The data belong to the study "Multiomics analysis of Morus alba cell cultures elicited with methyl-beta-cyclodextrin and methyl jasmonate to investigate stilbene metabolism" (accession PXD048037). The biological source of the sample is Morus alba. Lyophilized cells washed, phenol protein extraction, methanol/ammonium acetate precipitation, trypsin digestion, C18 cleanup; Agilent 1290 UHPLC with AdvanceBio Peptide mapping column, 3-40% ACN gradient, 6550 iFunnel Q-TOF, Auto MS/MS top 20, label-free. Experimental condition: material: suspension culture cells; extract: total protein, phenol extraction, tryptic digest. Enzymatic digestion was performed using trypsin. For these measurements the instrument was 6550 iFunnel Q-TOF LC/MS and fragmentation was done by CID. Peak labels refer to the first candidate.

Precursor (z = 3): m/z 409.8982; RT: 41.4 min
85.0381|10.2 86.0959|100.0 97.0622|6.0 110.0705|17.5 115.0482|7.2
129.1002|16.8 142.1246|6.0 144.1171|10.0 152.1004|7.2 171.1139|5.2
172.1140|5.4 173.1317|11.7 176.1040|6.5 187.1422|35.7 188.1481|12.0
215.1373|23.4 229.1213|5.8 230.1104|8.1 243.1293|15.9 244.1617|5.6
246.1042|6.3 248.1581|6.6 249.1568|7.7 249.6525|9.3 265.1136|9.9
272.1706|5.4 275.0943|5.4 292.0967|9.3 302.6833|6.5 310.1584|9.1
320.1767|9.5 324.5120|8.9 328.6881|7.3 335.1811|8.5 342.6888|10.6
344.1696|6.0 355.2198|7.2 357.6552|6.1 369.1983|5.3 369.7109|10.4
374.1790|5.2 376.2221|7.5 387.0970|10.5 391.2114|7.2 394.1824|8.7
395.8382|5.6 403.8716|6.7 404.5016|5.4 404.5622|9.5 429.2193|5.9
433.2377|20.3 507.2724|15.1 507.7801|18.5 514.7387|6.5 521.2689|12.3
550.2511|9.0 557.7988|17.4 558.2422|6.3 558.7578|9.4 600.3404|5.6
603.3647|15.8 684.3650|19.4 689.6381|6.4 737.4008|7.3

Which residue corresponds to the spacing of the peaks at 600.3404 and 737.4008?
The interval measures 137.0604 and matches histidine (H), residue mass 137.0589.

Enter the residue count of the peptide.
The peptide is 10 residues long.

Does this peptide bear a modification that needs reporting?
None to report.

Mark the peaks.
272.1706,y2 +PR
600.3404,y5 +VTQ
737.4008,y6 +H
369.1983,y6^2
507.2724,y8^2 +YL
557.7988,y9^2 +T
215.1373,b2 +LT
187.1422,a2
86.0959,imm. L/I
110.0705,imm. H

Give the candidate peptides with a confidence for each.
LTYLHVTQPR (confidence 95%)

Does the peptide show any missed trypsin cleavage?
It has none.